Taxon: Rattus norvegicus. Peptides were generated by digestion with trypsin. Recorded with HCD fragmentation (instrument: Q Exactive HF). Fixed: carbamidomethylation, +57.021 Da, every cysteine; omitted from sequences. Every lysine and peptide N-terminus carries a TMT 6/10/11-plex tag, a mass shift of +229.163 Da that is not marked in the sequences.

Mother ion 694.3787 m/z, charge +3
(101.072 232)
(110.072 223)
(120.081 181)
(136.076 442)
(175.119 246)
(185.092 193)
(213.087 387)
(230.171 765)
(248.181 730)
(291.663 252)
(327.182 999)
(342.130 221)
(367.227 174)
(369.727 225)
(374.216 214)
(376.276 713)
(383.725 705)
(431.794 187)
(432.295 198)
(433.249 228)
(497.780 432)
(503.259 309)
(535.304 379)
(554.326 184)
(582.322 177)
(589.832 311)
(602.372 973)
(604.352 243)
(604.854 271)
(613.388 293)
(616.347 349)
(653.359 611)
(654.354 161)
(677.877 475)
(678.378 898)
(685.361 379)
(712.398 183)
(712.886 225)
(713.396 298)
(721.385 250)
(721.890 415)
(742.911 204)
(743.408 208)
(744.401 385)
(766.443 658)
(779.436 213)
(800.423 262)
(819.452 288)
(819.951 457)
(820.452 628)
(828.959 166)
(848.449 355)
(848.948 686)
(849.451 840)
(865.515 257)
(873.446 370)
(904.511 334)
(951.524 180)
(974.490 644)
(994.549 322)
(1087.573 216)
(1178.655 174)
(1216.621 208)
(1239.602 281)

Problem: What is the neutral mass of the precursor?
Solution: 2080.114 Da = 3 × (m/z − 1.00728).

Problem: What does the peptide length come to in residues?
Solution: 16 residues.

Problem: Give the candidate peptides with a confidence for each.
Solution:
#1 HSQALVELTEQLEQAR 99%

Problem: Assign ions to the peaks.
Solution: 175.119 y1, 374.216 y3, 503.259 y4, 616.347 y5, 744.401 y6, 873.446 y7, 974.490 y8, 1087.573 y9, 1216.621 y10, 367.227 b1, 582.322 b3, 291.663 b3^2+, 653.359 b4, 327.182 b4^2+, 766.443 b5, 383.725 b5^2+, 865.515 b6, 994.549 b7, 497.780 b7^2+, 554.326 b8^2+, 604.854 b9^2+, 848.948 y15-18^2+, 849.451 y15-17^2+, 101.072 immonium Q, 110.072 immonium H, 230.171 whole tag
Probable co-eluting peptide: VGINYQPPTVVPGGDLAR [z=3] - 613.388 b4, 685.361 y7, 904.511 b6, 1178.655 y12